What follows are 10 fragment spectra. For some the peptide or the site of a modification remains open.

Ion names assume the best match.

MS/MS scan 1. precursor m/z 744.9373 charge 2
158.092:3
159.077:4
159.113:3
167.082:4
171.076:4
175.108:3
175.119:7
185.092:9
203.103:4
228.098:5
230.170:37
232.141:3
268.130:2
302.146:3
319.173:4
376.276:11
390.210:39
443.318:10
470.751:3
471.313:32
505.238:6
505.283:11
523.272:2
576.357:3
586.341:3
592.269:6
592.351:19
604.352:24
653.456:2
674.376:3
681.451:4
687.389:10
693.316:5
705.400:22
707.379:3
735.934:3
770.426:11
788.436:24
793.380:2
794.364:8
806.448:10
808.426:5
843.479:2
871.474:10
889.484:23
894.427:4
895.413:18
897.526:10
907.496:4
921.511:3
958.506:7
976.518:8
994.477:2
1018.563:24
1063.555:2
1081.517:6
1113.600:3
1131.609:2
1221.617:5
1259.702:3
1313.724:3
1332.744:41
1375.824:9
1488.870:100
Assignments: y1 376.276, y3 592.351, y4 707.379, y5 808.426, y6 921.511, y7 1018.563, y8 1375.824, b2 471.313, b4 681.451, b6 897.526, b8 1113.600, a2 443.318, a4 653.456, p-H2O++ 735.934, p 1488.870, whole tag 230.170
Potential peptides:
1. (ac)-AK(tmt)PLTDSEK(tmt) [99%]
PTMs: acetylation on the N-terminus, a TMT 6/10/11-plex tag on K2 and a TMT 6/10/11-plex tag on K9
Formula: C60[13C]8H115N13[15N]2O21
Theoretical neutral mass: 1487.8601 Da
Precursor error: -0.0 ppm
Species: Homo sapiens

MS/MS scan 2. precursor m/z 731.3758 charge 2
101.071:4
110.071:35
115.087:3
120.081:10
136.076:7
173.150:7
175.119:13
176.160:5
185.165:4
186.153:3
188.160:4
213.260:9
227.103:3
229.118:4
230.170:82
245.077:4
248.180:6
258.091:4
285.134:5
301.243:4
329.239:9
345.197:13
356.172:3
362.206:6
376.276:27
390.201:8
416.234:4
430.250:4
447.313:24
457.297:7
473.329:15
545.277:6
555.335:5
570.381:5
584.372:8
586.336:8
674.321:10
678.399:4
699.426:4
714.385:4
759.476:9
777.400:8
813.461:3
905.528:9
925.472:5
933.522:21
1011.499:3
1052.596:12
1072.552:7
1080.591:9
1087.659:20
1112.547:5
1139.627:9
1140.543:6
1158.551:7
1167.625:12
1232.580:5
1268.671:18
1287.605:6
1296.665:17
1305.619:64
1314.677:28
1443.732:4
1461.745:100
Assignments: y7 1072.552, b1 390.201, b4 933.522, b5 1080.591, b6 1167.625, b7 1296.665, a1 362.206, a4 905.528, a5 1052.596, a6 1139.627, a7 1268.671, p 1461.745, F immonium 120.081, whole tag 230.170
Potential peptides:
1. (tmt)-C(cam)GK(tmt)EFSEF [90%]
PTMs: a TMT 6/10/11-plex tag on the N-terminus, carbamidomethylation on C1 and a TMT 6/10/11-plex tag on K3
Formula: C60[13C]8H102N12[15N]2O19S
Theoretical neutral mass: 1460.7375 Da
Precursor error: -0.3 ppm
Species: Homo sapiens

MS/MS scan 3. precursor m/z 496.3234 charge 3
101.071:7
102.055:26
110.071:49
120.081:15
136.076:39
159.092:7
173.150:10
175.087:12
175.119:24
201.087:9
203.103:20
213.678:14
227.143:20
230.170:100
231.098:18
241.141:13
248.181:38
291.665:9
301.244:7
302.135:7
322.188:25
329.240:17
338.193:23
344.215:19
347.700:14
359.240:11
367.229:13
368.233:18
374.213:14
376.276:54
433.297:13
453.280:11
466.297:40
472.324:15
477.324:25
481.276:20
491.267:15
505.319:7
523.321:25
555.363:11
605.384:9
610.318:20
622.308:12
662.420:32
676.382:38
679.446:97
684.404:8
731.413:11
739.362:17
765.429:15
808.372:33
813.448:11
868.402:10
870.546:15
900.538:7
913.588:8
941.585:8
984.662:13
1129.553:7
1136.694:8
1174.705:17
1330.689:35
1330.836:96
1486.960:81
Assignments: y1 376.276, y2 433.297, y7 900.538, b4 870.546, b5 941.585, a5 913.588, p 1486.960, E immonium 102.055, whole tag 230.170
Potential peptides:
1. (tmt)-K(tmt)GPEALGK(tmt) [90%]
PTMs: a TMT 6/10/11-plex tag on the N-terminus, a TMT 6/10/11-plex tag on K1 and a TMT 6/10/11-plex tag on K8
Formula: C59[13C]12H122N13[15N]3O17
Theoretical neutral mass: 1485.9487 Da
Precursor error: -0.3 ppm
Species: Homo sapiens

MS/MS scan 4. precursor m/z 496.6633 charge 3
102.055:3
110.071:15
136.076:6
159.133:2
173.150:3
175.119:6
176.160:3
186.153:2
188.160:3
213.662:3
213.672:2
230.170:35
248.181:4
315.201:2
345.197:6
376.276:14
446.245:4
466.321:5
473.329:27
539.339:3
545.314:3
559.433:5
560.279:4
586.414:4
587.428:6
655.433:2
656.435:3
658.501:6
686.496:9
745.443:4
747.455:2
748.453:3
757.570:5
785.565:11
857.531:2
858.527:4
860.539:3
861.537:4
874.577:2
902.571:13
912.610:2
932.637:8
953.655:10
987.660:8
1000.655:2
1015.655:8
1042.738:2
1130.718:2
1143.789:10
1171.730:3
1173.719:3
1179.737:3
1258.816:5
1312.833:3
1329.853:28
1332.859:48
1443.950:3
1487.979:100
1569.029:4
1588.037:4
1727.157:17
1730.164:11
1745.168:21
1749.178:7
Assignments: y1 376.276, y2 473.329, y3 586.414, y5 1042.738, y6 1143.789, b1 345.197, b2 446.245, b3 545.314, b4 902.571, b5 1015.655, a4 874.577, a5 987.660, p 1487.979, whole tag 230.170
Potential peptides:
1. (tmt)-DTVK(tmt)IPK(tmt) [99%]
PTMs: a TMT 6/10/11-plex tag on the N-terminus, a TMT 6/10/11-plex tag on K4 and a TMT 6/10/11-plex tag on K7
Formula: C60[13C]12H125N12[15N]3O17
Theoretical neutral mass: 1486.9691 Da
Precursor error: -0.7 ppm
Species: Homo sapiens

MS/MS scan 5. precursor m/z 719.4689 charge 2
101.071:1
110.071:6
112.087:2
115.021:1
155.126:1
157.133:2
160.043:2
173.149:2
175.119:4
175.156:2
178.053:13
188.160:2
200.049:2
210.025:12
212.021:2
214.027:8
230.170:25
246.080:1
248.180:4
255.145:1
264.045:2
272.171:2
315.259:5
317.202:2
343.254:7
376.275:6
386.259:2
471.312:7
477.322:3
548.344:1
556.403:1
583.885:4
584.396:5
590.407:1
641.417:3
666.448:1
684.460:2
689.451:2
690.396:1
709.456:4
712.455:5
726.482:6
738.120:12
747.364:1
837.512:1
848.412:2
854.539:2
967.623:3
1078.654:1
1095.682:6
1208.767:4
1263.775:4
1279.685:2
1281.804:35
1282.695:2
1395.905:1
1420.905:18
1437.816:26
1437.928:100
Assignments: y1 175.119, y2 272.171, y4 726.482, y5 854.539, y6 967.623, y7 1095.682, y7++ 548.344, b1 343.254, b2 471.312, b3 584.396, b4 712.455, b6++ 583.885, y2-NH3 255.145, y4-NH3 709.456, y5-NH3 837.512, y7-NH3 1078.654, a1 315.259, a3 556.403, a4 684.460, p 1437.928, Q immonium 101.071, R-NH3 immonium 112.087, whole tag 230.170
Potential peptides:
1. (tmt)-LQLQPK(tmt)PR [99%]
PTMs: a TMT 6/10/11-plex tag on the N-terminus and a TMT 6/10/11-plex tag on K6
Formula: C60[13C]8H118N16[15N]2O15
Theoretical neutral mass: 1436.9233 Da
Precursor error: -0.0 ppm
Species: Homo sapiens

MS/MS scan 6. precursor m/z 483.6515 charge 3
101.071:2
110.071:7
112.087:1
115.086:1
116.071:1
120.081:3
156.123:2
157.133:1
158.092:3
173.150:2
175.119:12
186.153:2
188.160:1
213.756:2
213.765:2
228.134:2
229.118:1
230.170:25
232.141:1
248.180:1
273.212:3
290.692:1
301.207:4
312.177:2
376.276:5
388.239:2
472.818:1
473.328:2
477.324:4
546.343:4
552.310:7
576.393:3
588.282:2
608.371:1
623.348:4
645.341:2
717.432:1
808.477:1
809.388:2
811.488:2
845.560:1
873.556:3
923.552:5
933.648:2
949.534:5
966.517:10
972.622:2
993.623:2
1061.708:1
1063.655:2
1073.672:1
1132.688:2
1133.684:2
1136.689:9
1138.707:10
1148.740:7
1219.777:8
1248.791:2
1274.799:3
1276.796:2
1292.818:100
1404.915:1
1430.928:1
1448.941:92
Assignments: y1 376.276, y2 477.324, y3 576.393, y4 933.648, y5 1061.708, y6 1148.740, b1 301.207, b2 388.239, b4 873.556, b5 972.622, b6 1073.672, a1 273.212, a4 845.560, p 1448.941, Q immonium 101.071, whole tag 230.170
Potential peptides:
1. (tmt)-ASQK(tmt)VTK(tmt) [90%]
PTMs: a TMT 6/10/11-plex tag on the N-terminus, a TMT 6/10/11-plex tag on K4 and a TMT 6/10/11-plex tag on K7
Formula: C56[13C]12H120N13[15N]3O17
Theoretical neutral mass: 1447.9331 Da
Precursor error: -0.3 ppm
Species: Homo sapiens

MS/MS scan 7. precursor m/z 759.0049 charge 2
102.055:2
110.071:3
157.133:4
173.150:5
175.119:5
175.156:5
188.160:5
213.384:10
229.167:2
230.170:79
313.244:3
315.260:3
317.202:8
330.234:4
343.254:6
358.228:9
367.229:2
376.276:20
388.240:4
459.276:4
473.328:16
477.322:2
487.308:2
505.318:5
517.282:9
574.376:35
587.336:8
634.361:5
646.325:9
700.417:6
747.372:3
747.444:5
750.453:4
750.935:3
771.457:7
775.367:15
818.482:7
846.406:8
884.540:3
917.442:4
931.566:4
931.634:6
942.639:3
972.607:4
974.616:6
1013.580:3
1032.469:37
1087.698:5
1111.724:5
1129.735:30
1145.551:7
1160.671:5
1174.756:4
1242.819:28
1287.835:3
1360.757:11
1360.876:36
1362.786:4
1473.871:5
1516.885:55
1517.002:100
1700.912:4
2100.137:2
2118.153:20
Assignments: y1 376.276, y7 1174.756, b1 343.254, b4 942.639, y3-NH3 487.308, a1 315.260, p 1517.002, E immonium 102.055, whole tag 230.170
Potential peptides:
1. (tmt)-LIK(tmt)EAAGK(tmt) [35%]
2. (tmt)-LLK(tmt)QAEK(tmt) [25%]
3. other [40%]

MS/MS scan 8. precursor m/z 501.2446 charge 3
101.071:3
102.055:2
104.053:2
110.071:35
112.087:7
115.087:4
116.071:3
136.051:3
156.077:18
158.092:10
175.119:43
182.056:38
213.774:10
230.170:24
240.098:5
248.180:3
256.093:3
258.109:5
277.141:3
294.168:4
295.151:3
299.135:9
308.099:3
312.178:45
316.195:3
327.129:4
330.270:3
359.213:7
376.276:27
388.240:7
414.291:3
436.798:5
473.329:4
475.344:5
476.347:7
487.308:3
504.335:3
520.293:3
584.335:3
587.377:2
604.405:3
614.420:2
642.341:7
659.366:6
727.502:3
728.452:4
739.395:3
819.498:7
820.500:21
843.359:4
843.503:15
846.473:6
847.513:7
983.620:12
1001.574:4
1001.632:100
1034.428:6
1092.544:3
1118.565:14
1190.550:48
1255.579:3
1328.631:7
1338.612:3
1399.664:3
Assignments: y1 175.119, y2 312.178, y7 843.359, b1 359.213, b4 659.366, b9 1190.550, y1-NH3 158.092, y2-H2O 294.168, y2-NH3 295.151, y5-H2O++ 299.135, b4-NH3 642.341, b5-NH3 739.395, a2 388.240, E immonium 102.055, M immonium 104.053, H immonium 110.071, R-NH3 immonium 112.087, whole tag 230.170
Potential peptides:
1. (tmt)-EGSRPMMGDHR [90%]
PTMs: a TMT 6/10/11-plex tag on the N-terminus
Formula: C57[13C]4H101N20[15N]O19S2
Theoretical neutral mass: 1500.7129 Da
Precursor error: -0.6 ppm
Species: Homo sapiens

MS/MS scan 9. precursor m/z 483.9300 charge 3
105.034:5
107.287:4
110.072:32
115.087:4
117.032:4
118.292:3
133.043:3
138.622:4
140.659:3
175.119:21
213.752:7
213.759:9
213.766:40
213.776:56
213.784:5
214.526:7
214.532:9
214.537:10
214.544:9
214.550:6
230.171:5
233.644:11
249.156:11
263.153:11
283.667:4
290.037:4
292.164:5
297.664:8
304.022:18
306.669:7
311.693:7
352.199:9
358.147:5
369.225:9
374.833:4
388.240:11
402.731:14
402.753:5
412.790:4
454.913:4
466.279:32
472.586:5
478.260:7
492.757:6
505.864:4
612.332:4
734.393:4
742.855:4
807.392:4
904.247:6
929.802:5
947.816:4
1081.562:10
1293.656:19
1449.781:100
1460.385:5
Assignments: y1 175.119, y3 369.225, y4 466.279, y4++ 233.644, y5++ 311.693, b2 388.240, b3++ 263.153, b4 612.332, b4++ 306.669, b7++ 492.757, b8 1081.562, y3-NH3 352.199, y6-NH3 734.393, b4-H2O++ 297.664, p-NH3+++ 478.260, p 1449.781, PPP internal 292.164, H immonium 110.072, whole tag 230.171
Potential peptides:
1. (tmt)-ASHSSERPPPR [99%]
PTMs: a TMT 6/10/11-plex tag on the N-terminus
Formula: C58[13C]4H101N20[15N]O19
Theoretical neutral mass: 1448.7687 Da
Precursor error: -0.4 ppm
Species: Homo sapiens

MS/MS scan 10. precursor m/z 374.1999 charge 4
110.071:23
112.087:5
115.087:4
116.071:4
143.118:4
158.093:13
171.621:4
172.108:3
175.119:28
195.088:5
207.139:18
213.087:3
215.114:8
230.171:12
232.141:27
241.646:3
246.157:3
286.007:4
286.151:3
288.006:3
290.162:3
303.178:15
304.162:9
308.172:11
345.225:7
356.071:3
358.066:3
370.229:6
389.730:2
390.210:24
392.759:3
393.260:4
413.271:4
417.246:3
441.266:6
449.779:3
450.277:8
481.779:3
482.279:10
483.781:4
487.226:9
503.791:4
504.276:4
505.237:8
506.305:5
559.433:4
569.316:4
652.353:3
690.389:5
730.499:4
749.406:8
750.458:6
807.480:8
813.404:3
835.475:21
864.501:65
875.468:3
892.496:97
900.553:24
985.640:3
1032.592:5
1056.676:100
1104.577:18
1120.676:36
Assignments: y1 175.119, y2 232.141, y3 303.178, y4 390.210, y5 505.237, b5++ 389.730, b6 835.475, b7 892.496, b9 1104.577, y1-NH3 158.093, y2-NH3 215.114, y3-NH3 286.151, y5-H2O 487.226, b2-NH3 506.305, b4-NH3 690.389, b7-NH3 875.468, a6 807.480, a7 864.501, PD internal 213.087, H immonium 110.071, R-NH3 immonium 112.087, whole tag 230.171
Potential peptides:
1. (tmt)-HRPSAGGPDSAGR [99%]
PTMs: a TMT 6/10/11-plex tag on the N-terminus
Formula: C58[13C]4H101N22[15N]O20
Theoretical neutral mass: 1492.7698 Da
Precursor error: +0.5 ppm
Species: Homo sapiens

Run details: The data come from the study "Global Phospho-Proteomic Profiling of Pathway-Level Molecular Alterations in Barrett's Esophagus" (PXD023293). Taxon: Homo sapiens. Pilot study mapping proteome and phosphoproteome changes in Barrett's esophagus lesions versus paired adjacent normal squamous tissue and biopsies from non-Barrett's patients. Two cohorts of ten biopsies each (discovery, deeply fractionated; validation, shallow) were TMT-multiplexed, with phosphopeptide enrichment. The peptides come from proteins digested with trypsin. What were the spectra measured on? Q Exactive HF-X. Processing: isotope clusters collapsed and converted to charge 1; other peaks left as measured.